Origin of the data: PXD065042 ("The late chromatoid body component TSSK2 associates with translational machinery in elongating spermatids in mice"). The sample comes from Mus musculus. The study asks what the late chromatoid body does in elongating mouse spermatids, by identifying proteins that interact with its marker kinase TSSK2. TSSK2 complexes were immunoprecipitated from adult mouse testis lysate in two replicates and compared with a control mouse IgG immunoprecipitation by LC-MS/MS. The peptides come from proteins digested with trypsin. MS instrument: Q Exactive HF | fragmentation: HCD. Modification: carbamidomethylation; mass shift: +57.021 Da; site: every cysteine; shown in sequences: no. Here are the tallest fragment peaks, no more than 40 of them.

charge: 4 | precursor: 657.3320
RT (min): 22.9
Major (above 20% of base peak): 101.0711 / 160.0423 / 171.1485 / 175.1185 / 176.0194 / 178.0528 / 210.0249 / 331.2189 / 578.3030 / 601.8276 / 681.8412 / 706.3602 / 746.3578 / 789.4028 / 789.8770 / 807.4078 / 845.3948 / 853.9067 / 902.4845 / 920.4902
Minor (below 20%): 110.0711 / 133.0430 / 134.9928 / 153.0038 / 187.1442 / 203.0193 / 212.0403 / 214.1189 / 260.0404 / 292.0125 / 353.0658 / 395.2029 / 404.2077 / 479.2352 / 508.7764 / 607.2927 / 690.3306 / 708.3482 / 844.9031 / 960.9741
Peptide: VNQHVQTLQSECSVLSENLERR [99%]
Elemental formula: C107H180N36O39S; Calculated monoisotopic mass: 2625.2929 Da; Precursor mass error: +2.3 ppm; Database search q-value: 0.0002; Protein: Testis-specific serine kinase substrate (Tsks, O54887); Species: Mus musculus; Precursor neutral mass: 2625.299 Da; Residues whose order the peaks leave open: V1-N2, Q3-H4, S13-V14, L15-E20
Fragment ions: 175.1185: y1, 331.2189: y2, 508.7764: y8++, 601.8276: y10++, 681.8412: y11++, 746.3578: y12++, 789.8770: y13++, 853.9067: y14++, 960.9741: y16++, 214.1189: b2, 479.2352: b4, 578.3030: b5, 706.3602: b6, 807.4078: b7, 404.2077: b7++, 920.4902: b8, 844.9031: y14-H2O++, 845.3948: y14-NH3++, 789.4028: b7-H2O, 395.2029: b7-H2O++, 902.4845: b8-H2O, 101.0711: imm Q, 110.0711: imm H, 133.0430: imm C(cam)